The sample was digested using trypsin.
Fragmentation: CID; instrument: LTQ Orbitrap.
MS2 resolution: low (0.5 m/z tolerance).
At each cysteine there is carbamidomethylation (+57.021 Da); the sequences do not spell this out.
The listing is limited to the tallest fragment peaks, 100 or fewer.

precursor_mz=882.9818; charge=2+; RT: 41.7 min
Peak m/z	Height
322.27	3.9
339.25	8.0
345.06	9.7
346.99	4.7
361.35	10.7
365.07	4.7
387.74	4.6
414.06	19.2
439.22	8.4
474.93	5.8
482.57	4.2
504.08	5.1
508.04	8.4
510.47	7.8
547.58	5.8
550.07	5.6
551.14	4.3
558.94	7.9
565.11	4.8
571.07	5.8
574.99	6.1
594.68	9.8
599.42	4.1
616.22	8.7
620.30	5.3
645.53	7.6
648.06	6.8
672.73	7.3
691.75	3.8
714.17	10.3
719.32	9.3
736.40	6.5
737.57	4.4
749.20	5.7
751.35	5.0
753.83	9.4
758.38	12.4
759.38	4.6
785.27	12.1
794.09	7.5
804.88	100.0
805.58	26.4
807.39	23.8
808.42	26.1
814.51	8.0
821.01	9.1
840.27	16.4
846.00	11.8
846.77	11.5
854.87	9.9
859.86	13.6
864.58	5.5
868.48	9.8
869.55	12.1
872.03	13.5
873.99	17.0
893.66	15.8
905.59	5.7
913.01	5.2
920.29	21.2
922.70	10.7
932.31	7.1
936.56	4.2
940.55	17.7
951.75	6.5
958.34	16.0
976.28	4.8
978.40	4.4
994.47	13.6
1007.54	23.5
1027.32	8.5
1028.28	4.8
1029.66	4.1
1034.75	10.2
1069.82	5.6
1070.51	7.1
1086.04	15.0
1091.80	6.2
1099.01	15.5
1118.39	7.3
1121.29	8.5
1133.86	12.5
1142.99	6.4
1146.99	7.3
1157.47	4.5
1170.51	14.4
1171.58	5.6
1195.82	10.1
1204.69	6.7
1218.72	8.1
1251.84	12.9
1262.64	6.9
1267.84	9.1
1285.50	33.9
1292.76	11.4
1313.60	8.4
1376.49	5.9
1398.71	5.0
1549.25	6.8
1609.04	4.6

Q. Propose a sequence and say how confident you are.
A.
1) GVPLIDYSLPYEAVTK (confidence 0.99)

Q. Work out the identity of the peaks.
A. 346.99 -> y3+; 807.39 -> y7+; 920.29 -> y8+; 1007.54 -> y9+; 1170.51 -> y10+; 1285.50 -> y11+; 1398.71 -> y12+; 804.88 -> y14++; 758.38 -> b7+; 958.34 -> b9+; 1218.72 -> b11+; 940.55 -> b9-H2O+; 339.25 -> a4+; 873.99 -> precursor-H2O++; 759.38 -> b7+ isotope; 1171.58 -> y10+ isotope

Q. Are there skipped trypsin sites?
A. No, none.